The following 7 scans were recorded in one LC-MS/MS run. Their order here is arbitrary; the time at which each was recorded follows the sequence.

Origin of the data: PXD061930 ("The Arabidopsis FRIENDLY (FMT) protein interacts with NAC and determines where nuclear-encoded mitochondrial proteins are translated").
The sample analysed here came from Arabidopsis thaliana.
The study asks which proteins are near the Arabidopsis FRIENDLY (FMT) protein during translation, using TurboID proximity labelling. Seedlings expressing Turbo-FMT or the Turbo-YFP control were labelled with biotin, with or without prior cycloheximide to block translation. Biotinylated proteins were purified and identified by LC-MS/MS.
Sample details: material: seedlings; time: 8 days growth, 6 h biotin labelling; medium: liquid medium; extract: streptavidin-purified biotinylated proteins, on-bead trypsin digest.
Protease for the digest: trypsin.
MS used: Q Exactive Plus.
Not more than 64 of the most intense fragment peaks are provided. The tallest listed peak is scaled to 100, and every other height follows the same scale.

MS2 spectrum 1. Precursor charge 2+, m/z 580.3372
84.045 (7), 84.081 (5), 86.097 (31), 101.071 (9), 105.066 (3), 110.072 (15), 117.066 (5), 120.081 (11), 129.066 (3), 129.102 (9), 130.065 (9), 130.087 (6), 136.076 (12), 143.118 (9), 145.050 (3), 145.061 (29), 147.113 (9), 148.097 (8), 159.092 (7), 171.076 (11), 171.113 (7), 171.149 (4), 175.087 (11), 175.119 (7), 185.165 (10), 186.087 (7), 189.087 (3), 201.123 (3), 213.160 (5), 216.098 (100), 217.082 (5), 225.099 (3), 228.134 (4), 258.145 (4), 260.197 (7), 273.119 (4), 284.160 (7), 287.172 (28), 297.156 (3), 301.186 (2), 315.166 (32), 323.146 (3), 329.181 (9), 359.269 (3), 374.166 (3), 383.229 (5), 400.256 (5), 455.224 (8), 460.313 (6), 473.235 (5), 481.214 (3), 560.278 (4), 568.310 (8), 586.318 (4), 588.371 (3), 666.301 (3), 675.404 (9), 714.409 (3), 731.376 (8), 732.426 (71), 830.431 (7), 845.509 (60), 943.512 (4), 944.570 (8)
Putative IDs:
#1 SGAVLGSQTVLK (99%)
Ion assignments: Imm-Q-NH3 (84.05), Imm-K-NH3 (84.08), Imm-L/I (86.10), Imm-Q (101.07), a2 (117.07), GA internal (129.07), y1-H2O (129.10), y1-NH3 (130.09), AV-CO internal (143.12), b2 (145.06), y1 (147.11), AV internal (171.11), VL-CO internal (185.17), TV internal (201.12), VL internal (213.16), b3 (216.10), GAV internal (228.13), LGS internal (258.15), y2 (260.20), GSQ internal (273.12), a4 (287.17), b4-H2O (297.16), b4 (315.17), QTV internal (329.18), y3 (359.27), GSQT internal (374.17), y4 (460.31), y5 (588.37), y6 (675.40), y7-H2O (714.41), y7 (732.43), y8 (845.51), y9 (944.57)
tR = 68.6 min

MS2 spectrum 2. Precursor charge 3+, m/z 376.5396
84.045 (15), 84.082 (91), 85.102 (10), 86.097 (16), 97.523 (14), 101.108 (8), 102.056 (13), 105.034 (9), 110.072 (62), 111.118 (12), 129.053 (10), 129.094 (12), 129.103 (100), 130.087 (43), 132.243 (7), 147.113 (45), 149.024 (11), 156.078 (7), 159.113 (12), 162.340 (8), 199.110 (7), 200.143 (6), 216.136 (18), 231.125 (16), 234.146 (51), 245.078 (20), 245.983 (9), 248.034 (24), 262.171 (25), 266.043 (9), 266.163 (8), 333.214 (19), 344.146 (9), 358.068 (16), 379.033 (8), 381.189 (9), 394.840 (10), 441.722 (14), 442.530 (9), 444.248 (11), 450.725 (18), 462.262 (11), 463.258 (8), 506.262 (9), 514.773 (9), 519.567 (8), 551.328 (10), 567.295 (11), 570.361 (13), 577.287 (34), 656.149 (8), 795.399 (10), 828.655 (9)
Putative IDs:
#1 VKHSVDEVSK (99%)
Ion assignments: Imm-E-H2O (84.05), Imm-K-NH3 (84.08), Imm-K (101.11), Imm-E (102.06), Imm-H (110.07), y1-H2O (129.10), y1-NH3 (130.09), y1 (147.11), y2-H2O (216.14), y2 (234.15), y3 (333.21), VDE internal (344.15), y8-H2O++ (441.72), y4-H2O (444.25), y8++ (450.73), y4 (462.26), y9-NH3++ (506.26), y9++ (514.77), b5 (551.33), y5 (577.29), b7 (795.40)
tR = 28.9 min

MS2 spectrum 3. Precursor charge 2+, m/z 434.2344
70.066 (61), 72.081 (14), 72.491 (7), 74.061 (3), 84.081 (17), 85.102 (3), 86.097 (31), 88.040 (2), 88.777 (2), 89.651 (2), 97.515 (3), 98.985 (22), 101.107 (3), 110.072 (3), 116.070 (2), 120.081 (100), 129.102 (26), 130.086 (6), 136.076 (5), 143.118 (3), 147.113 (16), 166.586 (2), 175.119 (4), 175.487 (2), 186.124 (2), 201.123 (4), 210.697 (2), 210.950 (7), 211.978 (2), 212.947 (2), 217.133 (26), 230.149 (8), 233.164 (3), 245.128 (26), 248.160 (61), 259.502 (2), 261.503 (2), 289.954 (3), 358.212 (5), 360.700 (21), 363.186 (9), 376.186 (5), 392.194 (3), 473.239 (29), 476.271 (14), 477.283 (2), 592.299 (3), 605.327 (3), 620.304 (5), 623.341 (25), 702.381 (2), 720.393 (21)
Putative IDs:
#1 FPFLESK (99%)
Ion assignments: Imm-P (70.07), Imm-K-NH3 (84.08), Imm-L/I (86.10), Imm-K (101.11), Imm-F (120.08), y1-H2O (129.10), y1-NH3 (130.09), y1 (147.11), a2 (217.13), b2 (245.13), PFL internal (358.21), y6++ (360.70), y3 (363.19), b3 (392.19), y4 (476.27), y5-H2O (605.33), y5 (623.34), y6-H2O (702.38), y6 (720.39)
tR = 99.0 min

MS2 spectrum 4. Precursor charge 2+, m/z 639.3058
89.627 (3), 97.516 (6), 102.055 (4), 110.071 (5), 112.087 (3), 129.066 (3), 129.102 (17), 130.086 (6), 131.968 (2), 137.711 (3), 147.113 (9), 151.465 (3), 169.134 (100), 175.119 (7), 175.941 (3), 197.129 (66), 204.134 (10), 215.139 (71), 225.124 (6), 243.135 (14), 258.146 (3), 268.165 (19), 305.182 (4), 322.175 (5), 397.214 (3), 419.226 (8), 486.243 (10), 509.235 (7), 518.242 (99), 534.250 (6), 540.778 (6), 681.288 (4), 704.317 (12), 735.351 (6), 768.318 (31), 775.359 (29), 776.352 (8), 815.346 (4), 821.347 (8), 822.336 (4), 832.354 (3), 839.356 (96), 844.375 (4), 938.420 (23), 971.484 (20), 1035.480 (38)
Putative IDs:
#1 EIPVASM[+15.9949]DNTGK (99%)
Ion assignments: a1 (102.06), y1-H2O (129.10), y1-NH3 (130.09), y1 (147.11), PV-CO internal (169.13), PV internal (197.13), y2 (204.13), a2 (215.14), b2-H2O (225.12), b2 (243.14), VAS internal (258.15), PVA internal (268.17), y3 (305.18), b3-H2O (322.18), y4 (419.23), y10-CH4SO++ (486.24), y10-H2O++ (509.24), y10++ (518.24), y5 (534.25), y6 (681.29), y7-CH4SO (704.32), y7 (768.32), y8-CH4SO (775.36), y8-H2O (821.35), y8-NH3 (822.34), y8 (839.36), y9 (938.42), y10-CH4SO (971.48), y10 (1035.48)
tR = 43.7 min

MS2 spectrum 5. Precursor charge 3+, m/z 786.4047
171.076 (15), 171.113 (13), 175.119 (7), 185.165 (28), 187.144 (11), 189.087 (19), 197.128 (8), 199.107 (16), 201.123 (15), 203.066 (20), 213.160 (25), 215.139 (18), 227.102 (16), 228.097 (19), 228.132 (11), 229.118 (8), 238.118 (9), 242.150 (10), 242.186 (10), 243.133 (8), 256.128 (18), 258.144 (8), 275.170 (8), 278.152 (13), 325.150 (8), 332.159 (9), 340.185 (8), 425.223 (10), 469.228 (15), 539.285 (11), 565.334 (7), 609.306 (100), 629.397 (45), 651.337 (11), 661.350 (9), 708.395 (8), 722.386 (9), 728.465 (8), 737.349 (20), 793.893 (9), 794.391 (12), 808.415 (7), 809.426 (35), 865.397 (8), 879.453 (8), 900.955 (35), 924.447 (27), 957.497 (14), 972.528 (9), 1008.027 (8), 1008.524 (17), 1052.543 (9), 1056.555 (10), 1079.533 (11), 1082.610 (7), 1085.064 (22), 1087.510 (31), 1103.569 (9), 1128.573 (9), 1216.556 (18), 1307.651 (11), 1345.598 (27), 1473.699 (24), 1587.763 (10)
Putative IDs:
#1 TSGPTLTLIKEEYDSLPSFMK (99%)
Ion assignments: b2-H2O (171.08), PT-CO internal (171.11), TL-CO internal (187.14), b2 (189.09), TL-H2O internal (197.13), PT internal (199.11), SL internal (201.12), DS internal (203.07), TL internal (215.14), b3-H2O (228.10), GPT-H2O internal (238.12), IK internal (242.19), GPT internal (256.13), KE internal (258.14), y2 (278.15), b4-H2O (325.15), PSF internal (332.16), y3 (425.22), b6-H2O (539.29), y5 (609.31), y6 (722.39), y12++ (737.35), y13++ (793.89), y13++ iso1 (794.39), y7 (809.43), y15++ (900.96), y8 (924.45), y16++ (957.50), y17++ (1008.03), y17++ iso1 (1008.52), y18++ (1056.56), y19++ (1085.06), y9 (1087.51), y20++ (1128.57), y10 (1216.56), y11 (1345.60), y12 (1473.70)
tR = 135.1 min

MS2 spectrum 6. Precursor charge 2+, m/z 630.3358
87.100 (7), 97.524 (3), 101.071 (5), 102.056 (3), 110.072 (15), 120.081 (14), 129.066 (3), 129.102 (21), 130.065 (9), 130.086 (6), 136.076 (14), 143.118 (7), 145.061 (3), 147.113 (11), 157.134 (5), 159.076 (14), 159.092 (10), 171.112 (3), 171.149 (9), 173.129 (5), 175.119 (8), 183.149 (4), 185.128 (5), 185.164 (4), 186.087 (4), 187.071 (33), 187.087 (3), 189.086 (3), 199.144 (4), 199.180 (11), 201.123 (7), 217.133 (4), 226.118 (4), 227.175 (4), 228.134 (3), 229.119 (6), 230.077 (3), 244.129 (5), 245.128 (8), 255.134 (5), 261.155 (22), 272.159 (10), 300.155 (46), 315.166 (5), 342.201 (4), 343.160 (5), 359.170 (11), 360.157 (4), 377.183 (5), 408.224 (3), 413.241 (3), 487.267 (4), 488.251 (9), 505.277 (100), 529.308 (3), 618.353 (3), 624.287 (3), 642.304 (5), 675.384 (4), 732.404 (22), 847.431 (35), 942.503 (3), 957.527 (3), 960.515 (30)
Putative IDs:
#1 DAILDGGIPFNK (99%)
Ion assignments: Imm-F (120.08), y1-H2O (129.10), y1-NH3 (130.09), GI-CO internal (143.12), y1 (147.11), AI-CO internal (157.13), a2 (159.08), GI internal (171.11), AI internal (185.13), b2 (187.07), IL-CO internal (199.18), LD-CO internal (201.12), PF-CO internal (217.13), IL internal (227.18), GGI internal (228.13), LD internal (229.12), DGG internal (230.08), y2-NH3 (244.13), PF internal (245.13), y2 (261.16), a3 (272.16), b3 (300.16), ILD internal (342.20), LDGG internal (343.16), PFN internal (359.17), y3 (408.22), b4 (413.24), y4-H2O (487.27), y4-NH3 (488.25), y4 (505.28), b7 (642.30), y6 (675.38), y7 (732.40), y8 (847.43), y9-H2O (942.50), y9 (960.52)
tR = 109.6 min

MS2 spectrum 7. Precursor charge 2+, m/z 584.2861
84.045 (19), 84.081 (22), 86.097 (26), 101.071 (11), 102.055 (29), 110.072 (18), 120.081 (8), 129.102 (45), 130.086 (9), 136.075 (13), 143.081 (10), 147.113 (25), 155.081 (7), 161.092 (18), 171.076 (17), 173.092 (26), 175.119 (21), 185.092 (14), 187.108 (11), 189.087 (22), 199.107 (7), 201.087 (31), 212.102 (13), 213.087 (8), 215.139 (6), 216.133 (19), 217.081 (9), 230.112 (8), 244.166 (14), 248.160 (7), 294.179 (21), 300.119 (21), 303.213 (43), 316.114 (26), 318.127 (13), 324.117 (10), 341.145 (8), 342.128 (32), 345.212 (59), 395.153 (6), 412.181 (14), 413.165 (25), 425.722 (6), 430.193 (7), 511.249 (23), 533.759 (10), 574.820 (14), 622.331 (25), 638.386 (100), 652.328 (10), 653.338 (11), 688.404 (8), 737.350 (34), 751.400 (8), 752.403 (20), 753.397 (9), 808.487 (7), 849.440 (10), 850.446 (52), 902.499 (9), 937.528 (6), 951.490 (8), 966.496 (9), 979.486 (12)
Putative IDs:
#1 TSELDGFDKR (99%)
Ion assignments: Imm-E-H2O (84.05), Imm-K-NH3 (84.08), Imm-L/I (86.10), Imm-E (102.06), Imm-F (120.08), a2 (161.09), b2-H2O (171.08), y1 (175.12), b2 (189.09), b3-H2O (300.12), y2 (303.21), b3 (318.13), y7++ (425.72), y9++ (533.76), y5 (622.33), y6 (737.35), y7 (850.45), y8 (979.49)
tR = 56.4 min